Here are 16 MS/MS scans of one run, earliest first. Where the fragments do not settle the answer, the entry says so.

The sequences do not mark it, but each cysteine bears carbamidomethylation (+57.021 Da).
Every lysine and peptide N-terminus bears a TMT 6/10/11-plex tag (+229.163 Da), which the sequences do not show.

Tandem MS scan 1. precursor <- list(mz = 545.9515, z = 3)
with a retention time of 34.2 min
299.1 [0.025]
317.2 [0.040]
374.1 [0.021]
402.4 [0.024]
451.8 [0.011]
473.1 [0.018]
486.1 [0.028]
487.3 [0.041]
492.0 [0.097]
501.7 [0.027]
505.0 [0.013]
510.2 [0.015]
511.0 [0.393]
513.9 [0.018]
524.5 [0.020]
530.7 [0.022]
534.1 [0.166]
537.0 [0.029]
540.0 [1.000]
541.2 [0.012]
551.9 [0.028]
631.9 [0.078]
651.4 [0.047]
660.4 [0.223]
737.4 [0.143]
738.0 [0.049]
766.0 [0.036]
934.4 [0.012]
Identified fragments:
317.2,y4
374.1,y5 +G
534.1,y6 +C
402.4,b3 2+ +KTD
487.3,b5 2+ +VA
551.9,b6 2+ +E
631.9,b7 2+ +C
737.4,b10 2+ +GPG
766.0,b11 2+ +G
299.1,y4-H2O
651.4,b8-H2O 2+
660.4,b8 2+ or a2
540.0,p-H2O 3+
Match: KTDVAECGPGGS (prob. 0.99)

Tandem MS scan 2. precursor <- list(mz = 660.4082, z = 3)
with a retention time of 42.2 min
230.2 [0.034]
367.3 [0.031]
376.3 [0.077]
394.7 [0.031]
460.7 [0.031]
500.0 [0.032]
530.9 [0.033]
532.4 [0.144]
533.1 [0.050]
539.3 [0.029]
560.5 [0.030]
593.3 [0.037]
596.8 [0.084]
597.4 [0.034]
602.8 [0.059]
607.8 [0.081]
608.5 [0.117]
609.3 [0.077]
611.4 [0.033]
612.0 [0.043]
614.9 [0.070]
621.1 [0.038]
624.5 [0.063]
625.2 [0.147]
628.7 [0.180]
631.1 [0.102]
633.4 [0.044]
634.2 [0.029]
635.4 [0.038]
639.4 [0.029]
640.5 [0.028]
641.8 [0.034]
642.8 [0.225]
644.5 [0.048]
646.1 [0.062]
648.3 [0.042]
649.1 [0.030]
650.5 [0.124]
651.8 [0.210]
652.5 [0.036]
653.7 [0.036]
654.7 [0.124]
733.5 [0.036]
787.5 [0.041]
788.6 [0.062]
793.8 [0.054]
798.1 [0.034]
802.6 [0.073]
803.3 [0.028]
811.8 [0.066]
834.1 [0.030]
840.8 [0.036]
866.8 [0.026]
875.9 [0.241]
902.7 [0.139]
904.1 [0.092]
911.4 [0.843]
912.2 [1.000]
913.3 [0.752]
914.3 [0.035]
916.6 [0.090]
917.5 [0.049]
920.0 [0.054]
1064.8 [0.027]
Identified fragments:
376.3,y1 +K
733.5,y2 +K
532.4,y5 2+ +GSW
596.8,y6 2+ +E
787.5,b3 +AKE
916.6,b4 +E
530.9,b6 2+ +GS
802.6,b8 2+ +WK
902.7,y3-NH3
654.7,p-H2O 3+
917.5,b4 isotope
Match: AKEEGSWKK (prob. 0.90)

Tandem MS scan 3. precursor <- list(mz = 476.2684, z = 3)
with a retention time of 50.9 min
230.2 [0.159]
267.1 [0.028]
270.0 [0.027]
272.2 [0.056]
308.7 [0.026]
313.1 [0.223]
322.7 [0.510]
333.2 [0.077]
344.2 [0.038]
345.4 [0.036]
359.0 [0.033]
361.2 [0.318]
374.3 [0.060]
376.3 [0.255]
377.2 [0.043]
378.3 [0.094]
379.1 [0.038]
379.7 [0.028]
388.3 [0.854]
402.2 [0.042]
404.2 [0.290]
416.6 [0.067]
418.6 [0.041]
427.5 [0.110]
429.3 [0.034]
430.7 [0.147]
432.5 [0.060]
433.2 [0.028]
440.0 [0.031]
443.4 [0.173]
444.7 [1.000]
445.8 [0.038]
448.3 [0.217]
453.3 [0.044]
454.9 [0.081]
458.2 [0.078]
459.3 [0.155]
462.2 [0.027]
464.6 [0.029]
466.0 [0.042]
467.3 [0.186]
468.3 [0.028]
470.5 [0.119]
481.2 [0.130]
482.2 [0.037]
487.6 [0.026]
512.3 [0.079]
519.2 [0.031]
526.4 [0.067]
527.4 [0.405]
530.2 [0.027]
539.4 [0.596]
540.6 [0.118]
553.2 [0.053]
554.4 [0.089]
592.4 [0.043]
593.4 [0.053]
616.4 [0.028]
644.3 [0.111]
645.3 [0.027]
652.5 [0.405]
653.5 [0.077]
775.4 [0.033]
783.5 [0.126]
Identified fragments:
376.3,y1 +K
539.4,y2 +Y
652.5,y3 +L
783.5,y4 +M
344.2,b1 +N
481.2,b2 +H
644.3,b3 +Y
322.7,b3 2+
775.4,b4 +M
388.3,b4 2+
444.7,b5 2+ +L
526.4,b6 2+ +Y
453.3,a2
616.4,a3
470.5,p-H2O 3+
377.2,y1 isotope
482.2,b2 isotope
645.3,b3 isotope
653.5,y3 isotope
Match: NHYMLYK (prob. 0.99)

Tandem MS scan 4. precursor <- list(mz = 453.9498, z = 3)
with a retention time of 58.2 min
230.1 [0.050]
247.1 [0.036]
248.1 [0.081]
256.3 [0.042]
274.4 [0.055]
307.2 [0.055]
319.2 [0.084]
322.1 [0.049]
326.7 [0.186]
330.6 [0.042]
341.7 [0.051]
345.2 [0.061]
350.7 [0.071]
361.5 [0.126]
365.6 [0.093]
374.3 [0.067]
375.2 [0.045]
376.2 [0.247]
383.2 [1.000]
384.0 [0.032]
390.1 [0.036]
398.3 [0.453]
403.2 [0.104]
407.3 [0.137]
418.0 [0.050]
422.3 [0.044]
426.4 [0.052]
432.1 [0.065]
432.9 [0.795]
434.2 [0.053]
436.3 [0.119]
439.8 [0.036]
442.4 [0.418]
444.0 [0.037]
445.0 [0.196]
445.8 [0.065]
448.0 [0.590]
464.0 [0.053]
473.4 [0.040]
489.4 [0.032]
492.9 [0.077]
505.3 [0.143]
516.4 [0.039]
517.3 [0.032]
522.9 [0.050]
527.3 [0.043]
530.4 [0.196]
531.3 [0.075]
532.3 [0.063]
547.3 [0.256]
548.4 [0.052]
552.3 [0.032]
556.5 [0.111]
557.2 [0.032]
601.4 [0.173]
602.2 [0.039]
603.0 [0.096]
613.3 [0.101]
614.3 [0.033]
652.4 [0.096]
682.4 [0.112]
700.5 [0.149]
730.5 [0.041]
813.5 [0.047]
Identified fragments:
376.2,y1 +K
547.3,y3 +NG
374.3,y5 2+ +SL
530.4,y8 2+ +QLA
613.3,b4
350.7,b5 2+ +S
813.5,b6 +L
407.3,b6 2+
398.3,b6-H2O 2+
448.0,p-H2O 3+
548.4,y3 isotope
614.3,b4 isotope
Match: AQLASLNGK (prob. 0.99)

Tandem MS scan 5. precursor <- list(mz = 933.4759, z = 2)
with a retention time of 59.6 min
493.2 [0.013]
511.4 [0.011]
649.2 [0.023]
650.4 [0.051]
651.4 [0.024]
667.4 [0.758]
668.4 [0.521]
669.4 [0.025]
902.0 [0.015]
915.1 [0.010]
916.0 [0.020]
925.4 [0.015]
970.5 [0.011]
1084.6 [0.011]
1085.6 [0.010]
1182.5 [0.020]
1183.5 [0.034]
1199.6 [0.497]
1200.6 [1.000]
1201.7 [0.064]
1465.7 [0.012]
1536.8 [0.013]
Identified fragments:
667.4,y6
970.5,b7
1084.6,b8 +N
1199.6,b9 +D
650.4,y6-NH3
1182.5,b9-NH3
651.4,y6-NH3 isotope
Match: TGPQNGWNDPPALNR (prob. 0.60)

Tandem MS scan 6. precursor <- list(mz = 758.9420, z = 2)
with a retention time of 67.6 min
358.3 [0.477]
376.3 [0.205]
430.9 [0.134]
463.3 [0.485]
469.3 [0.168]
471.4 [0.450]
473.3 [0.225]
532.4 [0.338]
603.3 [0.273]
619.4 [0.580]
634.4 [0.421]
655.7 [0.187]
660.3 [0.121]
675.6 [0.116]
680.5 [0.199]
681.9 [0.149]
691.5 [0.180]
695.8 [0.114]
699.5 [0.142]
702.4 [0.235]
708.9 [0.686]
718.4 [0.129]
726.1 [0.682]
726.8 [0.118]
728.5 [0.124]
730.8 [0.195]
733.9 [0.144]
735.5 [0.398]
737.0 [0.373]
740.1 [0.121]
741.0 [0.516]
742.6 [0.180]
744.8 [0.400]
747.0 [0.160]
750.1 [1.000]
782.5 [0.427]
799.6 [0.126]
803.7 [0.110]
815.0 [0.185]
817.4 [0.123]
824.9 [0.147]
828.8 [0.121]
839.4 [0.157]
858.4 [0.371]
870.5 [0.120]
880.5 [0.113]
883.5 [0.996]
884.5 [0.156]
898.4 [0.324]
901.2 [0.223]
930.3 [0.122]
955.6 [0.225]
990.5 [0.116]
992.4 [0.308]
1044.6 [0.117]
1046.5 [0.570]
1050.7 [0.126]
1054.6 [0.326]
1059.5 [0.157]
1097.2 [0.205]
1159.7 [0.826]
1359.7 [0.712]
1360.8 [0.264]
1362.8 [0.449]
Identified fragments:
376.3,y1 +K
463.3,y2 +S
619.4,y4 +GV
782.5,y5 +Y
883.5,y6 +T
1046.5,y7 +Y
1159.7,y8 +L
358.3,b1 +Q
471.4,b2 +L
634.4,b3 +Y
735.5,b4 +T
898.4,b5 +Y
955.6,b6 +G
1054.6,b7 +V
718.4,b4-NH3
880.5,b5-H2O
870.5,a5
750.1,p-H2O 2+
884.5,y6 isotope
Match: QLYTYGVSK (prob. 0.99)

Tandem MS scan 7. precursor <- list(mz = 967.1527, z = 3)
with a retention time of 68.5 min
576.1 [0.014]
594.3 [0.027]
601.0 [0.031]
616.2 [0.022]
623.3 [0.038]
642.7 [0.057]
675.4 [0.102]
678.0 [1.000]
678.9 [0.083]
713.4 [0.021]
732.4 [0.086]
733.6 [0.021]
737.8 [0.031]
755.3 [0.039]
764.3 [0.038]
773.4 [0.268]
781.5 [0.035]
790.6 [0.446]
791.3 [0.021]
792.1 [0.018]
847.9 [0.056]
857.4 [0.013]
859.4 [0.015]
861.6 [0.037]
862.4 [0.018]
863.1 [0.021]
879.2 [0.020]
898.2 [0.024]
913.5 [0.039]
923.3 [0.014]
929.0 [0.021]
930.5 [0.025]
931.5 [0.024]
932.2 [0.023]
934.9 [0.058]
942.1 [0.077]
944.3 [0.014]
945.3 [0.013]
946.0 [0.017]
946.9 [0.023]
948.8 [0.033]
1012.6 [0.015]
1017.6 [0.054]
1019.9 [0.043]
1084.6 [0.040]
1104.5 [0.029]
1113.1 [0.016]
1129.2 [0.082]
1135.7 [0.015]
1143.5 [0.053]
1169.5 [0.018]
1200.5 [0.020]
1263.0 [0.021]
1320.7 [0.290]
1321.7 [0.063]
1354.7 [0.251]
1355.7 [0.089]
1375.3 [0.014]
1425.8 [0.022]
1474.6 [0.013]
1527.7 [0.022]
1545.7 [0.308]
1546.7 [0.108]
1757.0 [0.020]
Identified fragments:
675.4,y4
732.4,y5 +G
861.6,y6 +E
1143.5,y10
601.0,y11 2+ +G
1354.7,y13 +PG
678.0,y13 2+
1425.8,y14 +A
790.6,y16 2+ +PG
847.9,y17 2+ +D
942.1,y19 2+ +ST
930.5,b8
1017.6,b9 +S
1320.7,b12 +STD
737.8,b14 2+ +PG
1545.7,b15 +A
773.4,b15 2+
1019.9,b22 2+
1084.6,b23 2+ +E
781.5,y16-H2O 2+
1527.7,b15-H2O
946.9,b20-H2O 2+
733.6,y5 isotope
862.4,y6 isotope
1321.7,b12 isotope
1355.7,y13 isotope
1546.7,b15 isotope
Match: ALASGTEASSTDPGAPGGPGGAEGPMAK (prob. 0.99)

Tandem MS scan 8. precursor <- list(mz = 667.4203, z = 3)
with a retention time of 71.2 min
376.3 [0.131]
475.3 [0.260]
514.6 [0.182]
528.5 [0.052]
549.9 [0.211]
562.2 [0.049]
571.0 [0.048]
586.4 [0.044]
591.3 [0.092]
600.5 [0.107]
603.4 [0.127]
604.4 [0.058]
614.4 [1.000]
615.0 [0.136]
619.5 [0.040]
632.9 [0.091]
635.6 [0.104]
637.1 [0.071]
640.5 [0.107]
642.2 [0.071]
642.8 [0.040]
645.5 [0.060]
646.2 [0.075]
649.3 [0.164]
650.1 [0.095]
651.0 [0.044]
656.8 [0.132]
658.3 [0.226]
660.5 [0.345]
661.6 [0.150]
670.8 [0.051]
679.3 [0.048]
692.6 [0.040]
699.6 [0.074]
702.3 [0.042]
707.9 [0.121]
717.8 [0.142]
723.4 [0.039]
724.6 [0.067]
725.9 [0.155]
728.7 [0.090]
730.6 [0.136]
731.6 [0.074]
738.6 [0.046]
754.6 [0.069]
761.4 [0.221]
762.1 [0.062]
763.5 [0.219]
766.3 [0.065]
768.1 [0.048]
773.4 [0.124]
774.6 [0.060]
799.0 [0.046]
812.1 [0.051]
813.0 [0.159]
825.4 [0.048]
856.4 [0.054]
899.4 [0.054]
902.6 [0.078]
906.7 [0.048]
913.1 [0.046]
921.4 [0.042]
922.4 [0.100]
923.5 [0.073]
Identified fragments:
376.3,y1 +K
475.3,y2 +V
603.4,y3 +Q
660.5,y4 +G
773.4,y5 +I
902.6,y6 +E
707.9,y12 2+
514.6,b6 2+
549.9,b7 2+ +A
614.4,b8 2+ +E
763.5,b11 2+ +IGQ
813.0,b12 2+ +V
586.4,y3-NH3
640.5,b2-H2O
604.4,y3 isotope
661.6,y4 isotope
774.6,y5 isotope
Match: KAAGLQAEIGQVK (prob. 0.99)

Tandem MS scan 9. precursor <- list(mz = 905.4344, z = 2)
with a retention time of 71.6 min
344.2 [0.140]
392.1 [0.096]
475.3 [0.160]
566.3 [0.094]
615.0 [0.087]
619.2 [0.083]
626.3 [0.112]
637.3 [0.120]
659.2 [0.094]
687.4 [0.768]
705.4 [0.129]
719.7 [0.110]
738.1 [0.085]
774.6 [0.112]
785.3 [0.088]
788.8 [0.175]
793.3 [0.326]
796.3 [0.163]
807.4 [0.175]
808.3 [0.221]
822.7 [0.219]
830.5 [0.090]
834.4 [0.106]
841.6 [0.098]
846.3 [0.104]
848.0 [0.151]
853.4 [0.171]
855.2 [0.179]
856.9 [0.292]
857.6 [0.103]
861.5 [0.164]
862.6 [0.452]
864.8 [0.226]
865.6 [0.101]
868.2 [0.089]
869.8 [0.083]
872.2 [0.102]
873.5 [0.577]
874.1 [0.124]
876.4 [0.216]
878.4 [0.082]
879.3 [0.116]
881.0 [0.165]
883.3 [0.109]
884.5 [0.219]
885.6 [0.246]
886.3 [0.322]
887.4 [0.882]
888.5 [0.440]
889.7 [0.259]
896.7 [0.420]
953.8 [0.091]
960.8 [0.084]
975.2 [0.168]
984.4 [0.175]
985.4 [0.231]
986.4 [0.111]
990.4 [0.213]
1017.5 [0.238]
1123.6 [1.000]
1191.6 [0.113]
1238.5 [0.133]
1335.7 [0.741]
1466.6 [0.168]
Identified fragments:
793.3,y7
1123.6,y10 +SEN
1238.5,y11 +D
1335.7,y12 +P
1466.6,y13 +M
344.2,b1 +N
475.3,b2 +M
687.4,b4 +PD
1017.5,b7 +SEN
886.3,b6-NH3
896.7,p-H2O 2+
Match: NMPDSENPTSVFSR (prob. 0.90)

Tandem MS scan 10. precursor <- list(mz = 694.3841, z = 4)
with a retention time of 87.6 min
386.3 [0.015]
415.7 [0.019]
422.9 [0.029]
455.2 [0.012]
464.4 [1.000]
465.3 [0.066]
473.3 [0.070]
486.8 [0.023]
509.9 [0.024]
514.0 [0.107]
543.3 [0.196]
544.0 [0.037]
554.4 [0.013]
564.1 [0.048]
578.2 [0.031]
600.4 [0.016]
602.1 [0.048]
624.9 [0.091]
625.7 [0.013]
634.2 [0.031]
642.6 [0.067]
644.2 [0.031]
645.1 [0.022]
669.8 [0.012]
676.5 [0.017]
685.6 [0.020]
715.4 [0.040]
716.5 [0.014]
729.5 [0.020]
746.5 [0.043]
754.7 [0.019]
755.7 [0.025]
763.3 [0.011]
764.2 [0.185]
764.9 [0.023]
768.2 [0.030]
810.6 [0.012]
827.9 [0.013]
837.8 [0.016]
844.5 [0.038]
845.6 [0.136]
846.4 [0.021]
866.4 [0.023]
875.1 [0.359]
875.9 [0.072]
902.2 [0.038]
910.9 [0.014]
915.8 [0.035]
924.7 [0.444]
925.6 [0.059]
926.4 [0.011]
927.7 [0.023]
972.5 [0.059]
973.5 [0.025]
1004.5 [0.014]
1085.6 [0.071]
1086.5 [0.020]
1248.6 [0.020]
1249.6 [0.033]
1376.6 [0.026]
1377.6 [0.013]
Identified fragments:
927.7,y4
464.4,y4 2+
514.0,y5 2+ +V
764.2,y9 2+
845.6,y10 2+ +Y
902.2,y11 2+ +L
715.4,b4
844.5,b5 +E
972.5,b6 +Q
1085.6,b7 +L
543.3,b7 2+
1248.6,b8 +Y
624.9,b8 2+
1376.6,b9 +Q
746.5,b10 2+ +D
875.1,b12 2+ +QE
924.7,b13 2+ +V
716.5,b4 isotope
973.5,b6 isotope
1086.5,b7 isotope
1377.6,b9 isotope
Match: NEELEQLYQDQEVPKPK (prob. 0.99)

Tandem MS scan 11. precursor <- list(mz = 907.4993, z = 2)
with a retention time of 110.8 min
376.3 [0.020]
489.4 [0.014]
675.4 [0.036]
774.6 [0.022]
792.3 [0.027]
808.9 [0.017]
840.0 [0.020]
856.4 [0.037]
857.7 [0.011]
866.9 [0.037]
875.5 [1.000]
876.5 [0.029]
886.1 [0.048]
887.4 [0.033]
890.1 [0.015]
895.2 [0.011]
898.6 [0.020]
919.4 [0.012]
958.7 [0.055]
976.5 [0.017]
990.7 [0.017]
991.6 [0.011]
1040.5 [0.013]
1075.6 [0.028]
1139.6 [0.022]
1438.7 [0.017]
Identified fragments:
376.3,y1 +K
489.4,y2 +L
675.4,y3 +W
774.6,y4 +V
958.7,y6 +AI
856.4,b5
1040.5,b7 +AI
1139.6,b8 +V
1438.7,b10 +WL
Match: M(ox)NYSDAIVWLK (prob. 0.90)

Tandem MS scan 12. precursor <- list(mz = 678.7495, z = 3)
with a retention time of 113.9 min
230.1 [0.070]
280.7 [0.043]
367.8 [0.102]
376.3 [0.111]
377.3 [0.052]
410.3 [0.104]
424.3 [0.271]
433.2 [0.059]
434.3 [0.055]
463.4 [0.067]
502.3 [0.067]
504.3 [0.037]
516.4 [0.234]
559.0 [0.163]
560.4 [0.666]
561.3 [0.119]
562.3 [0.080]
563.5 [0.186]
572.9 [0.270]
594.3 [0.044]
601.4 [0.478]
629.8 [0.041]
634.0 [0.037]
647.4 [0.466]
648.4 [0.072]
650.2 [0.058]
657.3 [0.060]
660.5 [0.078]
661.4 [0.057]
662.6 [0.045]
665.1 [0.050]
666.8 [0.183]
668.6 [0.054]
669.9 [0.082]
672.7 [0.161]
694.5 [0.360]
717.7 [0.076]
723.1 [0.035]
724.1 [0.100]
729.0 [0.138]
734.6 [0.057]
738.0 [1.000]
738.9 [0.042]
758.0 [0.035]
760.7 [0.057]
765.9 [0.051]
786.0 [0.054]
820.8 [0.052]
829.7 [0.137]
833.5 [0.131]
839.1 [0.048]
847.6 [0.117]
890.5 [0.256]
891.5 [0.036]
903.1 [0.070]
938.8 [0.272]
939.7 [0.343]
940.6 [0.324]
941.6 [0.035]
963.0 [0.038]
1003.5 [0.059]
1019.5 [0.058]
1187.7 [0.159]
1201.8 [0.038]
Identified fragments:
376.3,y1 +K
463.4,y2 +S
560.4,y3 +P
280.7,y3 2+
647.4,y4 +S
833.5,y5 +W
890.5,y6 +G
1003.5,y7 +L
502.3,y7 2+
1187.7,y9 +PS
594.3,y9 2+
829.7,y11 2+ +KI
734.6,b2 +FK
367.8,b2 2+
847.6,b3 +I
424.3,b3 2+
516.4,b5 2+ +PS
572.9,b6 2+ +L
1201.8,b7 +G
601.4,b7 2+
694.5,b8 2+ +W
738.0,b9 2+ +S
729.0,b9-H2O 2+
672.7,p-H2O 3+
561.3,y3 isotope
648.4,y4 isotope
891.5,y6 isotope
Match: FKIPSLGWSPSK (prob. 0.99)

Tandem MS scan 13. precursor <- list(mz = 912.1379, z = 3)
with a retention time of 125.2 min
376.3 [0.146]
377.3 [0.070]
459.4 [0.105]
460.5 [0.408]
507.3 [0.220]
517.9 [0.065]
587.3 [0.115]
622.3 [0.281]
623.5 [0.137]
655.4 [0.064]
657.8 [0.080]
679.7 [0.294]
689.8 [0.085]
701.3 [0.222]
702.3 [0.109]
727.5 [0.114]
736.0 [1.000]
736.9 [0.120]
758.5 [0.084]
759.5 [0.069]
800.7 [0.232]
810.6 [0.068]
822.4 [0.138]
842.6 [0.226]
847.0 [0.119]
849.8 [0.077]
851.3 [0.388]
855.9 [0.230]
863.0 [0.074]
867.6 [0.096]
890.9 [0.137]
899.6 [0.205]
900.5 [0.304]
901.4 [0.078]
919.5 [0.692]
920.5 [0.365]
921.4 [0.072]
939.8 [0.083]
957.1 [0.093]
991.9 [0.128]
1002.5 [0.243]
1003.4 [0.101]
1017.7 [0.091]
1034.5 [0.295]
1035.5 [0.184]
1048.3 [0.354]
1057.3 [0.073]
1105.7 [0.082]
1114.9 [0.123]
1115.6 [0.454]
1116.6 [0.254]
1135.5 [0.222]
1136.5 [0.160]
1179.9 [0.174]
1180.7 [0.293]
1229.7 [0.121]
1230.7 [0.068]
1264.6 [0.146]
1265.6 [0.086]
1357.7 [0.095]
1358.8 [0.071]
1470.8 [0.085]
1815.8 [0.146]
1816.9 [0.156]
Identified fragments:
376.3,y1 +K
507.3,y2 +M
622.3,y3 +D
822.4,y5 +SL
919.5,y6 +P
460.5,y6 2+
1034.5,y7 +D
517.9,y7 2+
1135.5,y8 +T
1264.6,y9 +E
689.8,y10 2+ +L
810.6,y12 2+ +NQ
1017.7,y16 2+
587.3,b3 +EDL
701.3,b4 +N
758.5,b5 +G
1002.5,b7 +PF
1115.6,b8 +L
1229.7,b9 +N
1357.7,b10 +Q
679.7,b10 2+
1470.8,b11 +L
736.0,b11 2+
800.7,b12 2+ +E
851.3,b13 2+ +T
1815.8,b14 +D
957.1,b15 2+ +P
1057.3,b17 2+ +SL
1114.9,b18 2+ +D
899.6,b14-H2O 2+
1048.3,b17-H2O 2+
1105.7,b18-H2O 2+
702.3,b4 isotope
920.5,y6 isotope
1003.4,b7 isotope
1035.5,y7 isotope
1116.6,b8 isotope
1136.5,y8 isotope
1230.7,b9 isotope
1265.6,y9 isotope
1358.8,b10 isotope
1816.9,b14 isotope
Match: EDLNGPFLNQLETDPSLDMK (prob. 0.99)

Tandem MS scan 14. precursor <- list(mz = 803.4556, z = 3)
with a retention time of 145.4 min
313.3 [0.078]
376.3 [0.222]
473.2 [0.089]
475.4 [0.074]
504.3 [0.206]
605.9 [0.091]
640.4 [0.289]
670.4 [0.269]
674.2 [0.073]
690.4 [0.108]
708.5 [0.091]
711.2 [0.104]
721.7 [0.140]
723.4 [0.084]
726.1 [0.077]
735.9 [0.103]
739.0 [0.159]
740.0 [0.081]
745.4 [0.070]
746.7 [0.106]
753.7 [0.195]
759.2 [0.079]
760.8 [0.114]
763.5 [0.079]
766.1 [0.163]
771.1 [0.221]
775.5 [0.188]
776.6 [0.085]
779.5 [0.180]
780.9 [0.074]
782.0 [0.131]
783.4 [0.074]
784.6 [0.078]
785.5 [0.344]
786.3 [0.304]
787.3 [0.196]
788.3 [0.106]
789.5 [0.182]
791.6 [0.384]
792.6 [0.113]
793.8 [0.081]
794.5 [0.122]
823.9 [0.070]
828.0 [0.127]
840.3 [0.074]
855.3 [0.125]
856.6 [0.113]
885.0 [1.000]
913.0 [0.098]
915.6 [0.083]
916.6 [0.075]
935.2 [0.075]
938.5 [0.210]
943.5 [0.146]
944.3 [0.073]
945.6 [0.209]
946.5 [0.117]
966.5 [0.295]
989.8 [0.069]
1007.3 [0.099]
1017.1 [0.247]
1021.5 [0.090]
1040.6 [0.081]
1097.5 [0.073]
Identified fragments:
376.3,y1 +K
640.4,y3 +YT
938.5,y6 +GQI
1097.5,b9
605.9,b10 2+ +I
735.9,b12 2+ +EM
885.0,b15 2+ +GQI
966.5,b16 2+ +Y
1017.1,b17 2+ +T
670.4,b4 or b11 2+
Match: LEVVGLEGAIEMGQIYTK (prob. 0.90)

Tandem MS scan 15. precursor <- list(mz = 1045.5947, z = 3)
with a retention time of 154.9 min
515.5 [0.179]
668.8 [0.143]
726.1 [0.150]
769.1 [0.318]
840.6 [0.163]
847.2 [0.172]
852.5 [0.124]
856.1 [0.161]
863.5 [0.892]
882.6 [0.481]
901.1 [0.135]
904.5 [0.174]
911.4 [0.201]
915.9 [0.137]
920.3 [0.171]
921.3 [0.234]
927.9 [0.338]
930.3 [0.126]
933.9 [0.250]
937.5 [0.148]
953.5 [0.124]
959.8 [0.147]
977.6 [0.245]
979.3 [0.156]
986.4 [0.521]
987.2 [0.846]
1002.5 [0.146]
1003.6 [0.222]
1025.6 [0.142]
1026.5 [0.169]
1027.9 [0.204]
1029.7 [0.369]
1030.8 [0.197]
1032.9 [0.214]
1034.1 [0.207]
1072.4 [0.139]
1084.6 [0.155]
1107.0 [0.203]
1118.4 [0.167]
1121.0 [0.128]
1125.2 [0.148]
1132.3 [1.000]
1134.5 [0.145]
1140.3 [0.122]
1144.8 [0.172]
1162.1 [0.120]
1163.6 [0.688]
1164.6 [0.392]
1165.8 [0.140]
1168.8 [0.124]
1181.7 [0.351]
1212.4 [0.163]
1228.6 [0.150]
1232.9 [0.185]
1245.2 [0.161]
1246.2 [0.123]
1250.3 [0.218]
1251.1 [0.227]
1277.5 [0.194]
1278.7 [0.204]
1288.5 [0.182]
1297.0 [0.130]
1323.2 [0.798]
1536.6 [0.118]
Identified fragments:
852.5,y8
953.5,y9 +T
1163.6,y11 +PI
1277.5,y12 +N
1297.0,y22 2+
1029.7,b5
769.1,b10 2+
856.1,b12 2+ +SS
986.4,b14 2+ +FN
847.2,b12-H2O 2+
977.6,b14-H2O 2+
1212.4,b19-H2O 2+
515.5,b5 2+ or a3
1030.8,b5 isotope
1164.6,y11 isotope
Match: SLIEKPPILSSSFNPITGTMLAGFR (prob. 0.90)

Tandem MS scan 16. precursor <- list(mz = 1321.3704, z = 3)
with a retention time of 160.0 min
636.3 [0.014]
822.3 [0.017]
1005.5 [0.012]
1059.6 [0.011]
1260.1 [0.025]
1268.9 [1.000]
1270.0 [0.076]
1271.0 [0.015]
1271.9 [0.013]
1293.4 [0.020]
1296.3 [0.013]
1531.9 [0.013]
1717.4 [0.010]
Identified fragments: no ion series assigned
Match: FMPEPNLPPLVLYDATSLPAGADPQQVINIDQIR (prob. 0.60)

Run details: The sample material stems from Homo sapiens. The sample: fraction: 18. Digestion: trypsin. These are CID spectra acquired on Orbitrap Fusion Lumos. The fragment scans are low resolution (about ±0.5 m/z).